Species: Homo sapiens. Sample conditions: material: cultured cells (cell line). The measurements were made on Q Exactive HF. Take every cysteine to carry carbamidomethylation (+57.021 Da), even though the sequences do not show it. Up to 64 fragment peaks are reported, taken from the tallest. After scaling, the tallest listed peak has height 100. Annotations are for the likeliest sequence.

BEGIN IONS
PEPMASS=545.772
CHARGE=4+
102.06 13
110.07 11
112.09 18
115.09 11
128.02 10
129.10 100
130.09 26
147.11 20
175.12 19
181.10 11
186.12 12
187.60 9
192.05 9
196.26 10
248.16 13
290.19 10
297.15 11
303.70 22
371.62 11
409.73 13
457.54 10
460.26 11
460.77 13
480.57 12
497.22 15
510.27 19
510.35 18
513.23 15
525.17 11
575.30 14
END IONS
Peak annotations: none made
Candidate: unidentified
Measured neutral mass: 2179.059 Da